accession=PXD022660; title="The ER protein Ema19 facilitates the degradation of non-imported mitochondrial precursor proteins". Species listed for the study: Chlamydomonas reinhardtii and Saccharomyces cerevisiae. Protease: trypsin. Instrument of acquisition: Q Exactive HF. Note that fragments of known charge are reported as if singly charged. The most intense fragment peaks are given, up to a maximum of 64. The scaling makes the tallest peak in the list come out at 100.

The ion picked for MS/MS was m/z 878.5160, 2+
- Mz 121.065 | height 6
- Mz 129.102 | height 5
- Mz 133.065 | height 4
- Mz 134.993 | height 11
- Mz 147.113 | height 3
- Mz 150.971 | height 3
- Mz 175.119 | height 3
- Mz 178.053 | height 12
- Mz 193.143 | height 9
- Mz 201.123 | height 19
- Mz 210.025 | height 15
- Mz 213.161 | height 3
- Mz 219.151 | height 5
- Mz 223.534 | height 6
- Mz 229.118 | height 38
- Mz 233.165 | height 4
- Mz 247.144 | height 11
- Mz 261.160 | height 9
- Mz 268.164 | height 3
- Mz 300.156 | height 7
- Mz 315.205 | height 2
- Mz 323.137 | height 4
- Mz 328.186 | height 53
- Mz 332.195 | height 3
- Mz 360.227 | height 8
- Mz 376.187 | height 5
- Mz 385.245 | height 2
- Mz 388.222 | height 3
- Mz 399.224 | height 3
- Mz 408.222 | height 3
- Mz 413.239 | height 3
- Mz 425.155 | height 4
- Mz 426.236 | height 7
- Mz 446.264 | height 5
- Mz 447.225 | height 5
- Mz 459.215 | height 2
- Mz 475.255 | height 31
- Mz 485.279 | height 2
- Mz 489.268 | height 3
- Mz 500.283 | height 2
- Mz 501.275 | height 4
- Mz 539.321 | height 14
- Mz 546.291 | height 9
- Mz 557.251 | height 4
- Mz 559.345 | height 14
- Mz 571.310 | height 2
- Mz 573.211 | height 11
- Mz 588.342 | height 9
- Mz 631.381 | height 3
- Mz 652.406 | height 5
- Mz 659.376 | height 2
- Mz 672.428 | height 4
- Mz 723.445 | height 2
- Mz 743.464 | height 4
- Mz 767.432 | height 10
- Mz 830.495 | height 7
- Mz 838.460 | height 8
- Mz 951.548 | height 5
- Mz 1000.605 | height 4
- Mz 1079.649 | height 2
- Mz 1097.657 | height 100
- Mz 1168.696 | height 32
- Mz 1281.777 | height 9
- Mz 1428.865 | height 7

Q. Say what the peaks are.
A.
y1: 147.11
y4: 446.26
y5: 559.35
y6: 672.43
y7: 743.46
y8: 830.50
y10: 1000.61
y11: 1097.66
y12: 1168.70
y13: 1281.78
b2: 229.12
b3: 328.19
b4: 475.26
b5: 588.34
b6: 659.38
y1-H2O: 129.10
y11-H2O: 1079.65
a2: 201.12
a6: 631.38
int. IV: 213.16
int. VF-CO: 219.15
int. FL-CO: 233.17
int. VF: 247.14
int. FL: 261.16
int. PGL: 268.16
int. IDA: 300.16
int. FLA: 332.20
int. IVF: 360.23
int. LSAI: 385.25
int. AIID: 413.24
int. PGLSA: 426.24
int. PGLSAI: 539.32

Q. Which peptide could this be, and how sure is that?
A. DIVFLAPGLSAIIDALK
Posterior probability: 99%